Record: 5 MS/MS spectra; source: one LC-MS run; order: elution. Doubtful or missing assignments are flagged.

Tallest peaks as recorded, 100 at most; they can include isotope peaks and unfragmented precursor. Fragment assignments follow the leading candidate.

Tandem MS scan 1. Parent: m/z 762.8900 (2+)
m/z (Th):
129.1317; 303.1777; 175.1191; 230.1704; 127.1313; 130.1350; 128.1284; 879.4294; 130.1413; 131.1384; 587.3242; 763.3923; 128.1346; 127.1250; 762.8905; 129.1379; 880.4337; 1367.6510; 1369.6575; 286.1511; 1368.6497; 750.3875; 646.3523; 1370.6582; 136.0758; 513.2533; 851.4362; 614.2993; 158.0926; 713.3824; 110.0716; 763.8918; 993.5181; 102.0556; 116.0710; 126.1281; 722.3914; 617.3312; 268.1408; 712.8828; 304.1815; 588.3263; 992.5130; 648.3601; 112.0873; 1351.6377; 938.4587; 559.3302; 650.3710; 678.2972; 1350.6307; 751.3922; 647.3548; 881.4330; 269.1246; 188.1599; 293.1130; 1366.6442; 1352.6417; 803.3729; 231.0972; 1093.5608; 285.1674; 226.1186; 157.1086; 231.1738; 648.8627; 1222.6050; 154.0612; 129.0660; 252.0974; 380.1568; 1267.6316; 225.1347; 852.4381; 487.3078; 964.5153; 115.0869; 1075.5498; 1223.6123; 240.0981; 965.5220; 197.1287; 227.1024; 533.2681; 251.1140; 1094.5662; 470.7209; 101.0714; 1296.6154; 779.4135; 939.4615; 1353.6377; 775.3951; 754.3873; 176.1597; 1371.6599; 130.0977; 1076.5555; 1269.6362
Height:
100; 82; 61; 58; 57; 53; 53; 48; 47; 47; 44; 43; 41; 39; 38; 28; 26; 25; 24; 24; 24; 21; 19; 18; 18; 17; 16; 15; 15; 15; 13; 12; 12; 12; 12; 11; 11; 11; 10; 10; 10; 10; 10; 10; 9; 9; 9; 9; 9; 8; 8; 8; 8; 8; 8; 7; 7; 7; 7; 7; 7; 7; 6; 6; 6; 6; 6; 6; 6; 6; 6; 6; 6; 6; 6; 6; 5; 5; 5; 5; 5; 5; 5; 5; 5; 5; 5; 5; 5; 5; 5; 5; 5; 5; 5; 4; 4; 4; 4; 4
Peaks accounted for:
175.12  y1 +R
303.18  y2 +Q
533.27  y4 +TE
646.35  y5 +I
775.40  y6 +E
938.46  y7 +Y
587.32  b2 +[TMT6plex]-EK[Succinyl]
750.39  b3 +Y
879.43  b4 +E
992.51  b5 +I
1093.56  b6 +T
1222.61  b7 +E
157.11  y1-18
158.09  y1-17
285.17  y2-18
286.15  y2-17
1075.55  b6-18
559.33  a2
722.39  a3
851.44  a4
964.52  a5
762.89  precursor^2
231.10  internal TE
293.11  internal YE
101.07  imm(Q)
102.06  imm(E)
112.09  imm(R-17)
136.08  imm(Y)
230.17  cleaved tag
126.13  tag reporter
127.13  tag reporter
127.13  tag reporter
128.13  tag reporter
128.13  tag reporter
129.13  tag reporter
129.14  tag reporter
130.14  tag reporter
130.14  tag reporter
131.14  tag reporter
231.17  cleaved tag iso1
304.18  y2 iso1
588.33  b2 iso1
647.35  y5 iso1
751.39  b3 iso1
763.39  precursor^2 iso1
763.89  precursor^2 iso2
852.44  a4 iso1
880.43  b4 iso1
881.43  b4 iso2
939.46  y7 iso1
965.52  a5 iso1
993.52  b5 iso1
1076.56  b6-18 iso1
1094.57  b6 iso1
1223.61  b7 iso1
Proposed sequence: [TMT6plex]-EK[Succinyl]YEITEQR (confidence 0.90)
Elemental formula: C63[13C]4H106N15[15N]O24
Calculated mass: 1523.7670 Da
Intensity explained: 76%
Taxon: Mus musculus

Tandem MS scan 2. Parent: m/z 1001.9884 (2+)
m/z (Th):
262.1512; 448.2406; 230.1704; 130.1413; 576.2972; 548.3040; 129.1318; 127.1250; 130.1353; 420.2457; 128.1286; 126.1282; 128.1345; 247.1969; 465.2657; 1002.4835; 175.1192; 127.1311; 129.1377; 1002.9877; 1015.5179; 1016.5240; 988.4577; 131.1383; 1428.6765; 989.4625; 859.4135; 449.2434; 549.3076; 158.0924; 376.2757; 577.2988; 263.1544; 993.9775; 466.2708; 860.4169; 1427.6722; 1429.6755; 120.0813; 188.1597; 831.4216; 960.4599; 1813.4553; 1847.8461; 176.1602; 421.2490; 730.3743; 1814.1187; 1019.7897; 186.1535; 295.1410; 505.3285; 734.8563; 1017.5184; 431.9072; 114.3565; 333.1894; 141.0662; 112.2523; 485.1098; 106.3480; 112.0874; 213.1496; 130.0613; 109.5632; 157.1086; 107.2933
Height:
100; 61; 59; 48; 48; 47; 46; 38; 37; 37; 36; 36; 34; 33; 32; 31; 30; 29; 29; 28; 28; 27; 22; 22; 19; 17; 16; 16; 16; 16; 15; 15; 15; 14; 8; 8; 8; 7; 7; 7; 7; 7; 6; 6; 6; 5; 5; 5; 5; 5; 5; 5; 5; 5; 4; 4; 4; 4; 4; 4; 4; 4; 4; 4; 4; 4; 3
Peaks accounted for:
175.12  y1 +R
262.15  y2 +S
1015.52  y10
1427.67  y14
448.24  b1 +[TMT6plex]-W[Dioxidation]
576.30  b2 +Q
730.37  b4 +PG
859.41  b5 +E
988.46  b6 +E
157.11  y1-18
158.09  y1-17
420.25  a1
548.30  a2
831.42  a5
960.46  a6
112.09  imm(R-17)
230.17  cleaved tag
126.13  tag reporter
127.13  tag reporter
127.13  tag reporter
128.13  tag reporter
128.13  tag reporter
129.13  tag reporter
129.14  tag reporter
130.14  tag reporter
130.14  tag reporter
131.14  tag reporter
263.15  y2 iso1
421.25  a1 iso1
449.24  b1 iso1
549.31  a2 iso1
577.30  b2 iso1
860.42  b5 iso1
989.46  b6 iso1
1016.52  y10 iso1
1017.52  y10 iso2
Proposed sequence: [TMT6plex]-W[Dioxidation]QPGEEPAGSVVQDSR (confidence 0.40)

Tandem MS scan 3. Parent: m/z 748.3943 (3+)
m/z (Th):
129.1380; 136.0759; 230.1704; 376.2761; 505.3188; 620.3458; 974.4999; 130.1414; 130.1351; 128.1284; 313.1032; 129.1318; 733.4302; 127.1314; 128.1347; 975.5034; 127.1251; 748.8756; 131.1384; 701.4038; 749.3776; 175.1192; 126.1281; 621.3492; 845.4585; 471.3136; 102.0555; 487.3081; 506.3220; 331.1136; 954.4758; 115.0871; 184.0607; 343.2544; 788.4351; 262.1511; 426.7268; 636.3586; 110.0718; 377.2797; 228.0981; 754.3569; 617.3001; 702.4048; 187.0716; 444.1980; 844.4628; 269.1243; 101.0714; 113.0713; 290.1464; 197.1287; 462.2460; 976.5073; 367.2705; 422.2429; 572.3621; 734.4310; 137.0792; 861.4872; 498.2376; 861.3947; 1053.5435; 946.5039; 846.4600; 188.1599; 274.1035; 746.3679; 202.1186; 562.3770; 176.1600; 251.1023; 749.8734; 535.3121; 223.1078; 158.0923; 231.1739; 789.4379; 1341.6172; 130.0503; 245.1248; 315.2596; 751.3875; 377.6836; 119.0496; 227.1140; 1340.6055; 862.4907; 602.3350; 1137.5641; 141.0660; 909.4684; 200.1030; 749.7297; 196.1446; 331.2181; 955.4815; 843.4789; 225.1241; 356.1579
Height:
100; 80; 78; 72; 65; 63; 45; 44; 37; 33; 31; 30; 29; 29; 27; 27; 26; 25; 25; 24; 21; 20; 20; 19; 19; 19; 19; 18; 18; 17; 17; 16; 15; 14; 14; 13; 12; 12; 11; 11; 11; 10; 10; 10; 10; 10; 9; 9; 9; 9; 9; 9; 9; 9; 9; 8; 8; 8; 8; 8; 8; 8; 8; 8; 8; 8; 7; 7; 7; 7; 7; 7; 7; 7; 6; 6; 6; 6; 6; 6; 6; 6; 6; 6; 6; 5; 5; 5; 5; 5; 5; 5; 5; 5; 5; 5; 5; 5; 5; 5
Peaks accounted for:
376.28  y1 +K[TMT6plex]
505.32  y2 +E
620.35  y3 +D
733.43  y4 +L
861.49  y5 +Q
343.25  b1 +[TMT6plex]-L
471.31  b2 +Q
572.36  b3 +T
701.40  b4 +E
788.44  b5 +S
845.46  b6 +G
974.50  b7 +E
1137.56  b8 +Y
487.31  y2-18
602.34  y3-18
843.48  y5-18
844.46  y5-17
422.24  y5-18^2
746.37  b11-17^2
315.26  a1
946.50  a7
187.07  internal GE
223.11  internal YS-28
251.10  internal YS
274.10  internal ESG
101.07  imm(Q)
102.06  imm(E)
136.08  imm(Y)
230.17  cleaved tag
126.13  tag reporter
127.13  tag reporter
127.13  tag reporter
128.13  tag reporter
128.13  tag reporter
129.13  tag reporter
129.14  tag reporter
130.14  tag reporter
130.14  tag reporter
131.14  tag reporter
137.08  imm(Y) iso1
231.17  cleaved tag iso1
377.28  y1 iso1
506.32  y2 iso1
621.35  y3 iso1
702.40  b4 iso1
734.43  y4 iso1
789.44  b5 iso1
846.46  b6 iso1
862.49  y5 iso1
975.50  b7 iso1
976.51  b7 iso2
Proposed sequence: [TMT6plex]-LQTESGEYSRQLDEK[TMT6plex] selected as M+2 (confidence 0.80); else [TMT6plex]-LQTESGEYSRQ[Deamidated]LDEK[TMT6plex] selected as M+1 (confidence 0.10)
Taxon: Mus musculus

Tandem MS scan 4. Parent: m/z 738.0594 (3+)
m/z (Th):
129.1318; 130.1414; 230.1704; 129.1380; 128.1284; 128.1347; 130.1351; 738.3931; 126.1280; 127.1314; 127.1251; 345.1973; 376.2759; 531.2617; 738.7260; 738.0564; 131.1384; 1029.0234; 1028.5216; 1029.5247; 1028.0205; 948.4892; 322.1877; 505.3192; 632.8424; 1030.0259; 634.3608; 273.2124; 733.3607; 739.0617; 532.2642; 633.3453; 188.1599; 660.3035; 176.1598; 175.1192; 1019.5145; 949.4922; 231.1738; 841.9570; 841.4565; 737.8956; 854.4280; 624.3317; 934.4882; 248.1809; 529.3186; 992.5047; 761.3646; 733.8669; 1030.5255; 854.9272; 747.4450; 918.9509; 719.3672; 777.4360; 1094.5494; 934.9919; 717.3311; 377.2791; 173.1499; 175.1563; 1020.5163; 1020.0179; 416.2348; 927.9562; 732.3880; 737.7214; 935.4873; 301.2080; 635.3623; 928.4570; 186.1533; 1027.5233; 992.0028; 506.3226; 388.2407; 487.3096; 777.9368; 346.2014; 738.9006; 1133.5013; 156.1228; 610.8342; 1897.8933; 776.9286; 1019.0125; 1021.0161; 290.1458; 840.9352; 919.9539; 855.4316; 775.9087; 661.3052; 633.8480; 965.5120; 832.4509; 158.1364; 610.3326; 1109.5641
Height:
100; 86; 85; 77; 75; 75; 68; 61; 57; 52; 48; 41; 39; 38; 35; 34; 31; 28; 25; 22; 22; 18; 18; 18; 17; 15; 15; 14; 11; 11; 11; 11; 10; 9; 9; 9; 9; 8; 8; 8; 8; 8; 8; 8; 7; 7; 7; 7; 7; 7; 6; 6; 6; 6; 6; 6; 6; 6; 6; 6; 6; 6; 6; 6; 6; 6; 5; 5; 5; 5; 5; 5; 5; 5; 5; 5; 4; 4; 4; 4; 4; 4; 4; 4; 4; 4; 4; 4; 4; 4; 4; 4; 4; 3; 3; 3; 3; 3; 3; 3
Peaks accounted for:
376.28  y1 +K[TMT6plex]
505.32  y2 +E
634.36  y3 +E
747.45  y4 +I
965.51  y5 +W[Dioxidation]
1094.55  y6 +E
776.93  y8^2 +TK[TMT6plex]
841.46  y9^2 +E
934.49  y11^2 +AD
345.20  b1 +[TMT6plex]-D
416.23  b2 +A
531.26  b3 +D
660.30  b4 +E
624.33  b7^2 +TK[TMT6plex]E
733.36  b8^2 +W[Dioxidation]
854.43  b10^2 +IE
918.95  b11^2 +E
487.31  y2-18
948.49  y5-17
832.45  y9-18^2
388.24  a2
732.39  precursor-17^3
738.06  precursor^3
230.17  cleaved tag
126.13  tag reporter
127.13  tag reporter
127.13  tag reporter
128.13  tag reporter
128.13  tag reporter
129.13  tag reporter
129.14  tag reporter
130.14  tag reporter
130.14  tag reporter
131.14  tag reporter
231.17  cleaved tag iso1
346.20  b1 iso1
377.28  y1 iso1
506.32  y2 iso1
532.26  b3 iso1
635.36  y3 iso1
661.31  b4 iso1
733.87  b8^2 iso1
738.39  precursor^3 iso1
738.73  precursor^3 iso2
739.06  precursor^3 iso3
777.44  y8^2 iso1
777.94  y8^2 iso2
841.96  y9^2 iso1
854.93  b10^2 iso1
855.43  b10^2 iso2
934.99  y11^2 iso1
935.49  y11^2 iso2
949.49  y5-17 iso1
Proposed sequence: [TMT6plex]-DADETK[TMT6plex]EW[Dioxidation]IEEK[TMT6plex] (confidence 0.90)
Elemental formula: C88[13C]12H157N18[15N]3O34
Calculated mass: 2211.1515 Da
Intensity explained: 77%
Taxon: Mus musculus

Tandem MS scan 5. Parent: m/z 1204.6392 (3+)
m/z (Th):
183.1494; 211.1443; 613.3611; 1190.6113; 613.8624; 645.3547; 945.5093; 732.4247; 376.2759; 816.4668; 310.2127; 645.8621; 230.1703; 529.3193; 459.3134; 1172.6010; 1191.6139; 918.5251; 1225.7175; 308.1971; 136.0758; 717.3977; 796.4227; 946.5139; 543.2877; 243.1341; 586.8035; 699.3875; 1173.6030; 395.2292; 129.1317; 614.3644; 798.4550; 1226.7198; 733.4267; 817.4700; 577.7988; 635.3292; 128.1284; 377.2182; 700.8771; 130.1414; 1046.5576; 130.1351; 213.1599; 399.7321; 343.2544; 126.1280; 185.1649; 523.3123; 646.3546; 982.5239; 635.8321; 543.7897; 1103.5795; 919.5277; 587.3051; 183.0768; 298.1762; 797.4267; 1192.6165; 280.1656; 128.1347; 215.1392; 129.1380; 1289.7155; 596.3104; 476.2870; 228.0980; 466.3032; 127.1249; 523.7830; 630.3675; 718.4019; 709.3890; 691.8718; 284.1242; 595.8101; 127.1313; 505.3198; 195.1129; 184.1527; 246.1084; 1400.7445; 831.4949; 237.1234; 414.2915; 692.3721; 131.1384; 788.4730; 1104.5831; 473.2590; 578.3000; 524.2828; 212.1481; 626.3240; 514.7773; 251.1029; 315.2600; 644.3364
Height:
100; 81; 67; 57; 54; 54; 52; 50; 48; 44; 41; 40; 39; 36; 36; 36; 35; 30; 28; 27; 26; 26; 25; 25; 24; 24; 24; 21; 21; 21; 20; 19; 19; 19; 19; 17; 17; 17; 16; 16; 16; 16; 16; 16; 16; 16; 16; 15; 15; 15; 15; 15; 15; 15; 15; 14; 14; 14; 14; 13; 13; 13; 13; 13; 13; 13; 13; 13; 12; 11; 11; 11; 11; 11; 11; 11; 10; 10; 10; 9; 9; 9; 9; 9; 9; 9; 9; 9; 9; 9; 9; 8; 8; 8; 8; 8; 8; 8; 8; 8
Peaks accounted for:
376.28  y1 +K[TMT6plex]
523.31  y2 +M[Oxidation]
709.39  y3 +W
796.42  y4 +S
982.52  y6 +SV
1289.72  y9 +PPI
645.35  y9^2
343.25  b1 +[TMT6plex]-L
414.29  b2 +A
529.32  b3 +D
630.37  b4 +T
717.40  b5 +S
816.47  b6 +V
945.51  b7 +E
1046.56  b8 +T
1103.58  b9 +G
1190.61  b10 +S
1400.74  b12 +PI
459.31  y2-64
732.42  y4-64
831.49  y5-64
918.53  y6-64
1225.72  y9-64
613.36  y9-64^2
699.39  b5-18
798.46  b6-18
1172.60  b10-18
315.26  a1
788.47  a6
228.10  internal TGS-18
246.11  internal TGS
280.17  internal SPI-18
298.18  internal SPI
308.20  internal PPI
310.21  internal PIV
395.23  internal PPIS
136.08  imm(Y)
230.17  cleaved tag
126.13  tag reporter
127.12  tag reporter
127.13  tag reporter
128.13  tag reporter
128.13  tag reporter
129.13  tag reporter
129.14  tag reporter
130.14  tag reporter
130.14  tag reporter
131.14  tag reporter
613.86  y9-64^2 iso1
614.36  y9-64^2 iso2
645.86  y9^2 iso1
718.40  b5 iso1
733.43  y4-64 iso1
797.43  y4 iso1
817.47  b6 iso1
919.53  y6-64 iso1
946.51  b7 iso1
1104.58  b9 iso1
1173.60  b10-18 iso1
1191.61  b10 iso1
1192.62  b10 iso2
1226.72  y9-64 iso1
Proposed sequence: [TMT6plex]-LADTSVETGSPIVLEATYSGTPPISVSWM[Oxidation]K[TMT6plex] selected as M+1 (confidence 0.99)
Elemental formula: C156[13C]8H262N34[15N]2O52S
Calculated mass: 3609.8894 Da
Intensity explained: 69%
Taxon: Mus musculus

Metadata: Sample organism: Mus musculus. Recorded for this sample: strain: C57BL/6 background; material: tibialis anterior muscle; health: mixed: healthy and Duchenne muscular dystrophy models; multiplexed genotypes: wild type, mdx, mdx52 (3 mice each); fraction: IEF fraction 22. Proteolysis was carried out with trypsin. Instrument: Q Exactive; fragmentation: HCD.